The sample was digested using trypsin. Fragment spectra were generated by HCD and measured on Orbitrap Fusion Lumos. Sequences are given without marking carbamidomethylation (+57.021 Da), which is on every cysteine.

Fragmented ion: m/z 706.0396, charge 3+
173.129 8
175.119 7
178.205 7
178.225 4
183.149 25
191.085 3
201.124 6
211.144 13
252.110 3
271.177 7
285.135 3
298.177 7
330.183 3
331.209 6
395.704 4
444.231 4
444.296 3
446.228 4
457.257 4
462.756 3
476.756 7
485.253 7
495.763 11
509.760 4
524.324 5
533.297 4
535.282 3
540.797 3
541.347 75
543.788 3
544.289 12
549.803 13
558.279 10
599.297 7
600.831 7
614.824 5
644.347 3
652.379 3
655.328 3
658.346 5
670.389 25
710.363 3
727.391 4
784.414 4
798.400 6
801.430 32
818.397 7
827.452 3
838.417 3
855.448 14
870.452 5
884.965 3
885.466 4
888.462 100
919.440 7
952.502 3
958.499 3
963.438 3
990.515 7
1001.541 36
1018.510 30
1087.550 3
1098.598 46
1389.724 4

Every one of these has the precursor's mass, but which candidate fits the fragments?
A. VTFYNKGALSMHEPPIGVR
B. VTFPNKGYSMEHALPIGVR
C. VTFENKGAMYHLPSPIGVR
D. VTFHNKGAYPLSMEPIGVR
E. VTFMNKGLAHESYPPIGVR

Option D. Ion matches (b and y): 8 for A, 8 for B, 8 for C, 25 for D and 8 for E.

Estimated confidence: 99%
Fragment ions: a2+ at 173.129; y1+ at 175.119; int(PL-CO) at 183.149; b2+ at 201.124; int(PL) at 211.144; int(HN) at 252.110; y5++ at 271.177; int(FH) at 285.135; int(PLS) at 298.177; b3-H2O+ at 330.183; y3+ at 331.209; y4+ at 444.296; a4+ at 457.257; b4+ at 485.253; b9++ at 509.760; y5-NH3+ at 524.324; y10-H2O++ at 540.797; y5+ at 541.347; y10++ at 549.803; b10++ at 558.279; b5+ at 599.297; b11++ at 614.824; y6-H2O+ at 652.379; b12++ at 658.346; y6+ at 670.389; b6-NH3+ at 710.363; b6+ at 727.391; b7+ at 784.414; y7+ at 801.430; a8+ at 827.452; b8-NH3+ at 838.417; b8+ at 855.448; y8-H2O+ at 870.452; y16++ at 884.965; y16++ iso1 at 885.466; y8+ at 888.462; y17++ at 958.499; a9+ at 990.515; y9+ at 1001.541; b9+ at 1018.510; y10+ at 1098.598; y13+ at 1389.724